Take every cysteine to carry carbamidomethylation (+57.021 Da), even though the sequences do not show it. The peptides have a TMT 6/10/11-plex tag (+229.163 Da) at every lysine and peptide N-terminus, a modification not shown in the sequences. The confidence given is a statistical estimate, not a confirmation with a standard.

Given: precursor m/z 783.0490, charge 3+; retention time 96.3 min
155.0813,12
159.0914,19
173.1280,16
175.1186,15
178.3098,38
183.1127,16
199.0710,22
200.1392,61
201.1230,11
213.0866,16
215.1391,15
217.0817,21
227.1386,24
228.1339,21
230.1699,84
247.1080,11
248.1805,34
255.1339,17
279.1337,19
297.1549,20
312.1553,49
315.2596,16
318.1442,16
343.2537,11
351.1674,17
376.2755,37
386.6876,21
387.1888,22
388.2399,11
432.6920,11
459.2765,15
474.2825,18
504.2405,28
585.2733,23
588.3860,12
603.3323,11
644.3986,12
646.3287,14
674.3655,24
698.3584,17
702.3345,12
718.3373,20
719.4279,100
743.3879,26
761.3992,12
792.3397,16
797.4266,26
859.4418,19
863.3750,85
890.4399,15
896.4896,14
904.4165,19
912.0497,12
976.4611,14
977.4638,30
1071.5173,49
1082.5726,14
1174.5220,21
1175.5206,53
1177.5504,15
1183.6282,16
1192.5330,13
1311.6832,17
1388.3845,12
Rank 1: SAAGSASEASEVPDNVGDWLR, 0.99
Elemental formula: C96[13C]4H156N27[15N]O37; Monoisotopic mass: 2346.1291 Da; Explained intensity: 23%; Backbone bonds with an ion: 12 of 20; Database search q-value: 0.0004; Protein match: Mitochondrial import receptor subunit TOM6 homolog (Tomm6, Q9CQN3); Position in protein: 9-29; Organism: Mus musculus; Neutral mass: 2346.125 Da; Specificity: one end was not made by the enzyme
Interpreted peaks:
175.1186 → y1 +R
474.2825 → y3 +WL
646.3287 → y5 +GD
859.4418 → y7 +NV
1071.5173 → y9 +PD
388.2399 → b2 +SA
459.2765 → b3 +A
603.3323 → b5 +GS
674.3655 → b6 +A
761.3992 → b7 +S
890.4399 → b8 +E
1177.5504 → b11 +ASE
743.3879 → b7-H2O
159.0914 → Imm-W
230.1699 → whole tag

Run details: Biological source: Mus musculus. The sample was digested using trypsin. Acquired on Orbitrap Fusion Lumos with HCD.